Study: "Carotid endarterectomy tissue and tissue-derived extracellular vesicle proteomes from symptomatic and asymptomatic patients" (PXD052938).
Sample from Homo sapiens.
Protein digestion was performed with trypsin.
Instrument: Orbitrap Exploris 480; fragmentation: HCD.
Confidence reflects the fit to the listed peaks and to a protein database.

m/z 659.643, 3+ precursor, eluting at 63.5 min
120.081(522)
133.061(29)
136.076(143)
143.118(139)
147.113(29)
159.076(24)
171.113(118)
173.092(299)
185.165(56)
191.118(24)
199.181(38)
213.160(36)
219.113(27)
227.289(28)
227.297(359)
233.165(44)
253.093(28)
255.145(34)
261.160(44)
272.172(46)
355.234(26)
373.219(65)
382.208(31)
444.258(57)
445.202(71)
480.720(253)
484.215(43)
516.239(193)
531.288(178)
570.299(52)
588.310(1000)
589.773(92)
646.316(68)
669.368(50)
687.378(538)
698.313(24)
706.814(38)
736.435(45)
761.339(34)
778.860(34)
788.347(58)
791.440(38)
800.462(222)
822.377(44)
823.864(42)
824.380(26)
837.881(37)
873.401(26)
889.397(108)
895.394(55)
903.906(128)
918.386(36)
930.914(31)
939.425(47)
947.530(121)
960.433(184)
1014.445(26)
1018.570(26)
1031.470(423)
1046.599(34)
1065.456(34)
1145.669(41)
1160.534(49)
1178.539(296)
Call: VAYSLNGHEFDFIHDVN
How sure: 90%
Other possibilities: n/a
PTMs: none
Molecular formula: C90H125N23O28
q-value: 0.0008
Source protein: Lactadherin (MFGE8, Q08431)
Organism: Homo sapiens
Peak annotations: 120.081 -> immonium F, 133.061 -> y1, 136.076 -> immonium Y, 143.118 -> a2, 171.113 -> b2, 484.215 -> y4, 778.860 -> y13++, 822.377 -> y14++, 873.401 -> b15++, 895.394 -> y15-NH3++, 903.906 -> y15++, 930.914 -> y16-NH3++, 939.425 -> y16++